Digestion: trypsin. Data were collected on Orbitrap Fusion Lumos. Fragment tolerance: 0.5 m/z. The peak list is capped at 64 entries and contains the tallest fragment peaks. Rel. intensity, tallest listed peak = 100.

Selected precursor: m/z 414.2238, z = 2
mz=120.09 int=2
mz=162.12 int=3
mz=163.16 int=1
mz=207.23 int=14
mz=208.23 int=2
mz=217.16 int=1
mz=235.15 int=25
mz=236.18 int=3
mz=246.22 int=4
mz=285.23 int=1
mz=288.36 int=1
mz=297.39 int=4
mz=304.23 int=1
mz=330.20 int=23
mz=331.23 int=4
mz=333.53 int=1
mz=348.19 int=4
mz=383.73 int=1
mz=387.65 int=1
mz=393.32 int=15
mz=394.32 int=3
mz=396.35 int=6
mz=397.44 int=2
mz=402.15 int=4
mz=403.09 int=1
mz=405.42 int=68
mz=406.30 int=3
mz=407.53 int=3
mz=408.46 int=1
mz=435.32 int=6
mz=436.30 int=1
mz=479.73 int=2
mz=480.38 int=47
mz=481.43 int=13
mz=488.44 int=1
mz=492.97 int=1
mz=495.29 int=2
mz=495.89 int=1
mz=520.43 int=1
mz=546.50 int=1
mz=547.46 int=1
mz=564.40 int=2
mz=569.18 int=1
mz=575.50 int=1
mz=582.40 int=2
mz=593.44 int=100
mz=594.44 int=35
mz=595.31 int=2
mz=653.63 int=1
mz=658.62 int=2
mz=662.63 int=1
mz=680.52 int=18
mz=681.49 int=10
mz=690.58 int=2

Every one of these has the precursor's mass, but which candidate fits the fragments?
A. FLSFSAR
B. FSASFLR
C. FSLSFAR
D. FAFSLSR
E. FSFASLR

Option C, FSLSFAR. Matches (b and y ions) = 8 for A, 8 for B, 11 for C, 2 for D and 6 for E.

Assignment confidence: near certain, 99%
Peak annotations: y5 = 593.44; p-H2O(2+) = 405.42; y4 = 480.38; y5+i = 594.44; b2 = 235.15; b3-H2O = 330.20; y6 = 680.52; y3 = 393.32; a2 = 207.23; y4+i = 481.43; y6+i = 681.49; b4 = 435.32; y5(2+) = 297.39; y2 = 246.22; b3 = 348.19; y3+i = 394.32; b5-H2O = 564.40; b4+i = 436.30